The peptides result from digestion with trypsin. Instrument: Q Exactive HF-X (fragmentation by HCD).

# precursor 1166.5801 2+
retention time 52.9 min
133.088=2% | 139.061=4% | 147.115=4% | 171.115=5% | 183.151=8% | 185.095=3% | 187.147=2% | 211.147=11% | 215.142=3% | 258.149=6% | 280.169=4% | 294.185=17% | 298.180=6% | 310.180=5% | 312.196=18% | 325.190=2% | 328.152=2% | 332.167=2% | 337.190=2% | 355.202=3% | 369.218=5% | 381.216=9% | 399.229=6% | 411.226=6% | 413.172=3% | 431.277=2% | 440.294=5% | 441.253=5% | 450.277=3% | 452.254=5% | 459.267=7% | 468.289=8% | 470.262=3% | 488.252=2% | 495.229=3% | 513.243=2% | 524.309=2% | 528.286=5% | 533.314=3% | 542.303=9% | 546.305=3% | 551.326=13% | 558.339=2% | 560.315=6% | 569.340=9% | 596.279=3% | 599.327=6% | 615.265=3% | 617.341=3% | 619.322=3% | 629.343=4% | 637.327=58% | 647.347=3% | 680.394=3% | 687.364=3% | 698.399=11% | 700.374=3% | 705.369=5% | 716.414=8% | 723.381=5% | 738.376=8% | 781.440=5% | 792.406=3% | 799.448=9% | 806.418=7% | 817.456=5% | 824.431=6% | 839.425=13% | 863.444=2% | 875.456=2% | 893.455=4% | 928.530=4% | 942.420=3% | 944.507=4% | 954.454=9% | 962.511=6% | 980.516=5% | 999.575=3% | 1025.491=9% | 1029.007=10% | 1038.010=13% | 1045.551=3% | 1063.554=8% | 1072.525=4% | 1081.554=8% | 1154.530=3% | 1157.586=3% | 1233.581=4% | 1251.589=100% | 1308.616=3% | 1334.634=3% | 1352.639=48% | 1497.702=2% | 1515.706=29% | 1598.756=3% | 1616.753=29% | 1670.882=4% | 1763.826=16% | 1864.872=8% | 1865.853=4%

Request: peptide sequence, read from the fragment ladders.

A neutral mass of 2331.146 Da follows from the precursor at m/z 1166.5801 with charge 2+.

Series: y; read from: C-terminus; start: water plus a proton (19.018):
y1 147.115: +128.097 = K
y2 310.180: +163.065 = Y
y3 411.226: +101.046 = T
y5 637.327: +226.101 = a gap that fits E + P (order open)
y6 738.376: +101.049 = T
y7 839.425: +101.049 = T
y8 954.454: +115.029 = D
y9 1025.491: +71.037 = A
y10 1154.530: +129.039 = E
y11 1251.589: +97.059 = P
y12 1352.639: +101.050 = T
y13 1515.706: +163.067 = Y
y14 1616.753: +101.047 = T
y15 1763.826: +147.073 = F
y16 1864.872: +101.046 = T
From the last y ion to the intact peptide (MH+): 467.28 = a gap (residues unknown)

b ladder as read from the N-terminus, with a proton (1.007) as the base:
b2 171.115: +170.108 = a gap that fits A + V, or G + L/I (order open)
b3 258.149: +87.034 = S
b4 355.202: +97.053 = P
b5 468.289: +113.087 = L/I
b6 569.340: +101.051 = T
b7 716.414: +147.074 = F
b8 817.456: +101.042 = T
b9 980.516: +163.060 = Y

So far the sequence reads (170.108 Da)SPLTFTYTPEADTT(226.101 Da)TYK, with masses in place of the unread parts. Any L could be I.

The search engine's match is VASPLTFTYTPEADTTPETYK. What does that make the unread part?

The gap of 170.108 is VA, calculated 170.106.
The gap of 226.101 is PE, calculated 226.095.
The whole peptide comes to 2331.116 Da, against 2331.146 measured.

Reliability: 99%
Peak identities: y1 = 147.12 | y2 = 310.18 | y3 = 411.23 | y5 = 637.33 | y6 = 738.38 | y7 = 839.43 | y8 = 954.45 | y9 = 1025.49 | y10 = 1154.53 | y11 = 1251.59 | y12 = 1352.64 | y13 = 1515.71 | y14 = 1616.75 | y15 = 1763.83 | y16 = 1864.87 | y18^2+ = 1038.01 | b2 = 171.12 | b3 = 258.15 | b4 = 355.20 | b5 = 468.29 | b6 = 569.34 | b7 = 716.41 | b8 = 817.46 | b9 = 980.52 | y5-18 = 619.32 | y11-18 = 1233.58 | y12-18 = 1334.63 | y13-18 = 1497.70 | y14-18 = 1598.76 | y18-18^2+ = 1029.01 | y19-18^2+ = 1072.53 | b4-18 = 337.19 | b5-18 = 450.28 | b6-18 = 551.33 | b7-18 = 698.40 | b8-18 = 799.45 | b9-18 = 962.51 | b10-18 = 1063.55 | a5 = 440.29 | int. PL-28 = 183.15 | int. SP = 185.10 | int. LT-28 = 187.15 | int. PL = 211.15 | int. LT = 215.14 | int. SPL-18 = 280.17 | int. PLT-18 = 294.19 | int. SPL = 298.18 | int. PLT = 312.20 | int. TPE = 328.15 | int. ASPL = 369.22 | int. SPLT = 399.23 | int. PEAD = 413.17 | int. PLTF = 459.27 | int. TFTY = 513.24 | int. PLTFT = 560.32 | int. PLTFTY = 723.38